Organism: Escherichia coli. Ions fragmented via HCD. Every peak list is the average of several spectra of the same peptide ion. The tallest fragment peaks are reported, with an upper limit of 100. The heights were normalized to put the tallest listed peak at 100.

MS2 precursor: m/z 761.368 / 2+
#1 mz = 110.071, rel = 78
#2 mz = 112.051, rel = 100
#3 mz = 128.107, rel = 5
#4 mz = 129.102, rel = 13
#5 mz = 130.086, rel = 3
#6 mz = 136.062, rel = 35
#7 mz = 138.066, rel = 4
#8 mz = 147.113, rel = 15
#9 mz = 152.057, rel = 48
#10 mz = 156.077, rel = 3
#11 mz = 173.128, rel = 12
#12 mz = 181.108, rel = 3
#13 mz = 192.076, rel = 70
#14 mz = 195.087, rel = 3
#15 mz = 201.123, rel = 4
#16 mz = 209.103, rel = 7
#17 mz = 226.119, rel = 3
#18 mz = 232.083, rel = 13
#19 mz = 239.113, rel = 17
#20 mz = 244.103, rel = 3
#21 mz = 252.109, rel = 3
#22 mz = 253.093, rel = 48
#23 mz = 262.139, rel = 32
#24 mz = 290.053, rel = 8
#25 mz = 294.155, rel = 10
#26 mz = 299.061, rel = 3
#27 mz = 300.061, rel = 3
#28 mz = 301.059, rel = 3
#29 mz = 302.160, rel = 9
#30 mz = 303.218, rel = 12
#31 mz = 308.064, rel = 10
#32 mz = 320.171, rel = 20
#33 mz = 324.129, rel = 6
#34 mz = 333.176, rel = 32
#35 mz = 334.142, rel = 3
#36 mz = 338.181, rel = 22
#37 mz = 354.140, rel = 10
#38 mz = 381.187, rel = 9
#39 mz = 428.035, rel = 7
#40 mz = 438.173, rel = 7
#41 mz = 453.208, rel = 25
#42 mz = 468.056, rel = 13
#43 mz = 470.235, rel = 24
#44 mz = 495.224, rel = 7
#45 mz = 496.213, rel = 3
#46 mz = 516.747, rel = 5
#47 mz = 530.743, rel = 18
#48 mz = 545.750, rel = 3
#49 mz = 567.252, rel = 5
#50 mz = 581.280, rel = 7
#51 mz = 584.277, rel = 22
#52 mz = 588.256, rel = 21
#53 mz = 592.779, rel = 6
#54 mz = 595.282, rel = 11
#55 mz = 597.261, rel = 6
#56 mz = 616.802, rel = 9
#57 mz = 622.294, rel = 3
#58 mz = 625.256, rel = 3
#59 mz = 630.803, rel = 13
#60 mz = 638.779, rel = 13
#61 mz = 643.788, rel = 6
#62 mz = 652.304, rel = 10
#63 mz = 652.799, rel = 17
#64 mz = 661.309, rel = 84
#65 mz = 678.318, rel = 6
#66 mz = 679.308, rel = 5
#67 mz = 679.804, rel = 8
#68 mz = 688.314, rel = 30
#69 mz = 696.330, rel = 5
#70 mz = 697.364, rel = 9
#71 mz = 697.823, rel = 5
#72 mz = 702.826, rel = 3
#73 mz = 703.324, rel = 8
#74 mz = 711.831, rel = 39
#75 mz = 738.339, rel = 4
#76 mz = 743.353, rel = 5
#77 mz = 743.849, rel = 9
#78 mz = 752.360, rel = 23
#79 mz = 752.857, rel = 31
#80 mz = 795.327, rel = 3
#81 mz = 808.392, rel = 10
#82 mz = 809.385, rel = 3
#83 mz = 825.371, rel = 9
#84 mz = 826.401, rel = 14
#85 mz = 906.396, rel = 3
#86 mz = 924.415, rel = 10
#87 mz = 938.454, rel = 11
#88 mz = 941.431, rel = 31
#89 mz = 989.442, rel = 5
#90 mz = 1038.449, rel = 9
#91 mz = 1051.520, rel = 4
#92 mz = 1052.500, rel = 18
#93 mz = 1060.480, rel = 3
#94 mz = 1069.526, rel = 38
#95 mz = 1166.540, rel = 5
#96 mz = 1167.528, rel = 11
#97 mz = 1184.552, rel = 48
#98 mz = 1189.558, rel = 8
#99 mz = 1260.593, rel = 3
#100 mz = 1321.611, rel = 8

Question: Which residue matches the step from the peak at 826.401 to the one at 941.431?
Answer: The separation is 115.030, consistent with aspartate (D) at residue mass 115.027.

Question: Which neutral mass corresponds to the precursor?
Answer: Using (m/z − 1.00728) × 2, the mass is 1520.721 Da.

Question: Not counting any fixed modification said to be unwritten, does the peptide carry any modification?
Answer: Negative.

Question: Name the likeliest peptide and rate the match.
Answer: VTHDKDEINHADK
Posterior probability: 99%

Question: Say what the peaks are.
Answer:
ion	m/z
y11²⁺	661.309
immonium H	110.071
int(HD)	253.093
y10	1184.552
y12²⁺	711.831
y9	1069.526
y3	333.176
y2	262.139
y8	941.431
prec-NH3²⁺	752.857
b12²⁺	688.314
b4	453.208
y4	470.235
prec-H2O²⁺	752.360
b3	338.181
y5	584.277
b3-H2O	320.171
b9	1052.500
y11-NH3²⁺	652.799
int(TH)	239.113
y1	147.113
y7	826.401
b11²⁺	630.803
y1-H2O	129.102
a2	173.128
y10-NH3	1167.528
b10²⁺	595.282
b8	938.454
int(THD)	354.140
y11-H2O²⁺	652.304
y7-H2O	808.392
b7	825.371
y6	697.364
int(HDK)	381.187
b12-NH3²⁺	679.804
y11	1321.611
b10	1189.558
y12-NH3²⁺	703.324
int(HA)	209.103
int(NHAD)	438.173
y10²⁺	592.779
b6-H2O	678.318
int(HAD)	324.129
y5-NH3	567.252
b6-NH3	679.308
y10-H2O	1166.540
b6	696.330
y9-H2O	1051.520
b2	201.123
b11	1260.593
int(NH)	252.109
int(HDKD)	496.213
y12-H2O²⁺	702.826
y1-NH3	130.086
int(HA-CO)	181.108
b11-NH3²⁺	622.294
y7-H2O 13C	809.385

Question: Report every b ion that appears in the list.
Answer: b2, b3, b4, b6, b7, b8, b9, b10, b11 and b12.